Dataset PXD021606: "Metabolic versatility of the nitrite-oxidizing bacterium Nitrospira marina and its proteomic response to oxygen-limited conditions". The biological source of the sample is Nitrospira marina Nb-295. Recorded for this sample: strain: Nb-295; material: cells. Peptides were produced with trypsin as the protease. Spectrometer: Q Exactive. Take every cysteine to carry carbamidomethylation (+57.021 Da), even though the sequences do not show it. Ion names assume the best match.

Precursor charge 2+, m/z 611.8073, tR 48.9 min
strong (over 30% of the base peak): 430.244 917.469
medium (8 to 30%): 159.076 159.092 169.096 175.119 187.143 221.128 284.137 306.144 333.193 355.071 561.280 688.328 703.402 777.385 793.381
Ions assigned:
y_2	333.193
y_3	430.244
y_5	688.328
y_7	917.469
y_9(2+)	561.280
b_2	159.076
b_3	306.144
int PW	284.137
imm(W)	159.092
Leading candidate: TGFTKEEPWK
Chance of being right: 0.99
Other possibilities: none in contention
Theoretical neutral mass: 1221.6030 Da
Mass error: -2.4 ppm
Explained intensity: 68%
Bond coverage: 6 of 9
Source protein: Nitrite oxidoreductase beta subunit (nxrB, U6BKS5)
Residues: 144-153
Precursor neutral mass: 1221.600 Da
Order taken from the database: T4-K5, W9-K10